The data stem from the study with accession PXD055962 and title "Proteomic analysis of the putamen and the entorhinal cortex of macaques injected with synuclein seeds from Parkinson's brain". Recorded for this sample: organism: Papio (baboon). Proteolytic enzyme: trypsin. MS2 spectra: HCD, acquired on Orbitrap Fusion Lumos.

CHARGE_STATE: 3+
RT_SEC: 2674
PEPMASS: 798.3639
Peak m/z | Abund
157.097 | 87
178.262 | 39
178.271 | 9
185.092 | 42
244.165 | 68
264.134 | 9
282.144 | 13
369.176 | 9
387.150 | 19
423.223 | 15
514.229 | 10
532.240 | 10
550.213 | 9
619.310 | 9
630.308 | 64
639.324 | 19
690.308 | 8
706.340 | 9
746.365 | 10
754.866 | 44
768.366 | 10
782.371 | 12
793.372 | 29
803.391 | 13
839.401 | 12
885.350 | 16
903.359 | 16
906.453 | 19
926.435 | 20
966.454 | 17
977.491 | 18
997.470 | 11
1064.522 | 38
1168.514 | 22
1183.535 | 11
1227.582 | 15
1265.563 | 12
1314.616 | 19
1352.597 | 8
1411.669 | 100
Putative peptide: TAAC(cam)HTSSSPPIDAASAEPYGFR
P(correct): 90%
PTMs: carbamidomethylation on C4; Formula: C102H153N29O36S; Calculated monoisotopic mass: 2392.0754 Da; Precursor mass error: -2.3 ppm; Cleavages seen: 7 of 22; Source protein: Microtubule associated protein 1B (MAP1B, A0A096NBM8); Residues: 1927-1949; Observed mass: 2392.070 Da; Residues whose order the peaks leave open: T1-S9, P10-I12, D13-A14, P19-R23
Fragment ions: 639.32 (y5), 768.37 (y6), 839.40 (y7), 885.35 (b9-H2O), 903.36 (b9), 926.44 (y8), 997.47 (y9), 1183.54 (y11)
Probably mixed in: SPPSYSALYPSSDPK (2+, m/z 798.38): 185.09 (b2), 244.17 (y2), 282.14 (b3), 369.18 (b4), 532.24 (b5), 630.31 (y6), 690.31 (b7), 793.37 (y7), 803.39 (b8), 906.45 (y8), 966.45 (b9), 977.49 (y9), 1064.52 (y10), 1227.58 (y11), 1314.62 (y12), 1352.60 (b13), 1411.67 (y13)